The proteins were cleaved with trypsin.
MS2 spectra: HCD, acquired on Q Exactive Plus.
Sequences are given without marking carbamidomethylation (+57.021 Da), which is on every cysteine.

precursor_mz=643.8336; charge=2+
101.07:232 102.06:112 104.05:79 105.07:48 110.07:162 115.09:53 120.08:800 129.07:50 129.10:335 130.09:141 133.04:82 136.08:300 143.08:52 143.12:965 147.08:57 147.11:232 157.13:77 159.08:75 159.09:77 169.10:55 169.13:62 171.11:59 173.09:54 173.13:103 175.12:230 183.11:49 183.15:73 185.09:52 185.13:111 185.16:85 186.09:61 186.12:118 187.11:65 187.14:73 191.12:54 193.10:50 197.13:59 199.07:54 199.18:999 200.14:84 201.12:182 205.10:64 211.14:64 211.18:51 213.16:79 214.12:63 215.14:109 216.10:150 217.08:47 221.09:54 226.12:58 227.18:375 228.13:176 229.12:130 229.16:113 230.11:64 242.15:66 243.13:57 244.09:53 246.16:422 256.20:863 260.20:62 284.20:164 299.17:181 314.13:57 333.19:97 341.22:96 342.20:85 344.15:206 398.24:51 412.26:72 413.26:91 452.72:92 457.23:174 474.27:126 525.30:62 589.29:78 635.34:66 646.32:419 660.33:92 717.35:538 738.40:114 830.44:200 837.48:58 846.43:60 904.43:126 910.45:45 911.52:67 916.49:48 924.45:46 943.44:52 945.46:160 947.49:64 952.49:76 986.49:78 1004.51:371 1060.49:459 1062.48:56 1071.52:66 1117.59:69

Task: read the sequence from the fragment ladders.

Precursor record: m/z 643.8336 | charge 2+ | neutral mass 1285.653 Da.

The y ions, taken from the C-terminus, build up from water plus a proton (19.018):
y1 175.12: +156.10 = R
y2 246.16: +71.04 = A
y4 474.27: +228.11 = possibly D + L/I, or E + V, or M + P
y5 589.29: +115.02 = D
y6 660.33: +71.04 = A
y7 717.35: +57.02 = G
y8 830.44: +113.09 = L/I
y9 945.46: +115.02 = D
y10 1060.49: +115.03 = D
From the last y ion up to MH+: 226.17 = maybe L/I + L/I

b ions: N-terminus first, starting mass one proton (1.007):
b2 227.18: +226.17 = maybe L/I + L/I
b3 342.20: +115.02 = D
b4 457.23: +115.03 = D

These singly charged ions give only part of the sequence: <226.17>DDLGAD<228.11>AR. Leu and Ile weigh the same, so both are written L.

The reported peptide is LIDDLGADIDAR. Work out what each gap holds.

- LI: calculated 226.168, observed 226.17
- ID: calculated 228.111, observed 228.11
The peptide's calculated mass is 1285.651 Da.

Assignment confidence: 0.99
Peak assignments: [(199.18, "a2"), (717.35, "y7"), (1060.49, "y10"), (246.16, "y2"), (227.18, "b2"), (175.12, "y1"), (344.15, "IDD internal"), (830.44, "y8"), (457.23, "b4"), (945.46, "y9"), (474.27, "y4"), (660.33, "y6"), (342.20, "b3"), (589.29, "y5"), (242.15, "LGA internal"), (244.09, "GAD internal")]